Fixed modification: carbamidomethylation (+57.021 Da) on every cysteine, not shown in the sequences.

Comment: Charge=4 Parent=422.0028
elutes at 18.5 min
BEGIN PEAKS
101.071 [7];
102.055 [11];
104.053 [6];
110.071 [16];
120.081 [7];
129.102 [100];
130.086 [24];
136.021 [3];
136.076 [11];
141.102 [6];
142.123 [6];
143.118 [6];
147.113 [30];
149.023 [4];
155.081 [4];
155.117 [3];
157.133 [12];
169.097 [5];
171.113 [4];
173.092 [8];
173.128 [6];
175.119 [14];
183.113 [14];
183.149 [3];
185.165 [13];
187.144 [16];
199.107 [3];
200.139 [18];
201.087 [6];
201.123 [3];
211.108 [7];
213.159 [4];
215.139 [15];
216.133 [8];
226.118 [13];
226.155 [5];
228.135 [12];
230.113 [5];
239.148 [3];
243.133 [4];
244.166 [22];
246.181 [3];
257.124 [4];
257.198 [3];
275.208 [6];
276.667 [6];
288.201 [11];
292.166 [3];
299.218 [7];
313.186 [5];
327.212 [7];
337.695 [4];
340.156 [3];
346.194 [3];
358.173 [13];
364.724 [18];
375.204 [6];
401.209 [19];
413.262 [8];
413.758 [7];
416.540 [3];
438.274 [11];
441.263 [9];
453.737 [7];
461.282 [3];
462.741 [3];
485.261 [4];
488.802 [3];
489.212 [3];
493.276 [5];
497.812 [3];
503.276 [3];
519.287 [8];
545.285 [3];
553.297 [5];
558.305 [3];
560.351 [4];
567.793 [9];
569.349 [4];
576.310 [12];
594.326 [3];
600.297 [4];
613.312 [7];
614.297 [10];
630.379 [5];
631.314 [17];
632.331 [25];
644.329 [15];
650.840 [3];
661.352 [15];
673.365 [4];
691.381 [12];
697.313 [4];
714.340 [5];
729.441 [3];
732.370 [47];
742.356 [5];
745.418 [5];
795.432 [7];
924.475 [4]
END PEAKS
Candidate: RGLNKPSKIPTMSKK - very strong
PTMs: none | Theoretical neutral mass: 1683.9818 Da | Intensity explained: 28% | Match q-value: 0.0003 | Protein: Microtubule-actin cross-linking factor 1, isoforms 6/7 (MACF1, O94854) | Protein positions: 3488-3502
Assignments: 147.113 = y1 | 275.208 = y2 | 493.276 = y4 | 594.326 = y5 | 691.381 = y6 | 346.194 = y6++ | 327.212 = b3 | 441.263 = b4 | 569.349 = b5 | 497.812 = b9++ | 129.102 = y1-H2O | 130.086 = y1-NH3 | 257.198 = y2-H2O | 576.310 = y5-H2O | 673.365 = y6-H2O | 276.667 = b5-NH3++ | 488.802 = b9-H2O++ | 299.218 = a3 | 413.262 = a4 | 104.053 = immonium M

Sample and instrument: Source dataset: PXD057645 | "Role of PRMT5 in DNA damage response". Sample from Homo sapiens. Protease used: trypsin. Spectra were recorded on Orbitrap Exploris 240 using HCD fragmentation.